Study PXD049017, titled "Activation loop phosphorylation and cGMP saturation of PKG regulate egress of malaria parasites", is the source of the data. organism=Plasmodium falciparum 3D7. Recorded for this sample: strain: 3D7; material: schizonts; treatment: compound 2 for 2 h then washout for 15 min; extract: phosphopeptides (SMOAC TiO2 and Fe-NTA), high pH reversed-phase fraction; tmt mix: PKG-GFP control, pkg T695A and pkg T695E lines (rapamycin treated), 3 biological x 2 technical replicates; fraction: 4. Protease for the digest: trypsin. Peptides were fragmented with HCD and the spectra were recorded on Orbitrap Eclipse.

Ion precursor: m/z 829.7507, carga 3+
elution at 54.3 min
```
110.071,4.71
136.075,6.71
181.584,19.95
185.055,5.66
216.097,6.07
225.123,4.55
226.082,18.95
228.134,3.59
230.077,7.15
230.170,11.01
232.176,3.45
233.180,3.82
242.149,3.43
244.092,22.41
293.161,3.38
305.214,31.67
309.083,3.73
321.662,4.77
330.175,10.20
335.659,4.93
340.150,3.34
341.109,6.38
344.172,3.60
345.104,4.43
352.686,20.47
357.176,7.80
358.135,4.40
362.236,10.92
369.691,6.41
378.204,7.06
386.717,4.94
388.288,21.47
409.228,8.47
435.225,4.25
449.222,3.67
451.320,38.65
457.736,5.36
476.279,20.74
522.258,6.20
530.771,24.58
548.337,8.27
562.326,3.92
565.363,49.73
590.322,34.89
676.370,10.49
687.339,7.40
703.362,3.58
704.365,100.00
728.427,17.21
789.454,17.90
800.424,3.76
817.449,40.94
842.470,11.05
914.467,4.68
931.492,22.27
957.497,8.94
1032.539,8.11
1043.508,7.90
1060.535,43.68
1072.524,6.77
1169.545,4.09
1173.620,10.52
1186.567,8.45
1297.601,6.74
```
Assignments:
451.320 → y(1) +K[+304.2071]
565.363 → y(2) +N
728.427 → y(3) +Y
842.470 → y(4) +N
957.497 → y(5) +D
1072.524 → y(6) +D
1186.567 → y(7) +N
362.236 → b(1) +[+304.2071]-G
476.279 → b(2) +N
590.322 → b(3) +N
704.365 → b(4) +N
817.449 → b(5) +I
931.492 → b(6) +N
1060.535 → b(7) +E
1173.620 → b(8) +I
548.337 → y(2)-NH3
1169.545 → y(7)-NH3
1297.601 → y(8)-NH3
687.339 → b(4)-NH3
800.424 → b(5)-NH3
914.467 → b(6)-NH3
1043.508 → b(7)-NH3
562.326 → a(3)
676.370 → a(4)
789.454 → a(5)
1032.539 → a(7)
216.097 → int. NE-CO
226.082 → int. NE-H2O
228.134 → int. NI
230.077 → int. ND
242.149 → int. IQ
244.092 → int. NE
345.104 → int. NDD
357.176 → int. INE
358.135 → int. QND
136.075 → Y immonium
305.214 → cleaved tag
Top hit: [+304.2071]-GNNNINEIQNDDNYNK[+304.2071]
Estimated confidence: 0.99
Molecular formula: C91[13C]14H165N27[15N]4O38
Calculated mass: 2486.2283 Da
Mass error: +0.8 ppm
Share of listed intensity explained: 75%
Bond coverage: 15 of 15
From protein: Dipeptidyl peptidase 1 (PF3D7_0404700, Q8I1Y2)
Species: Plasmodium falciparum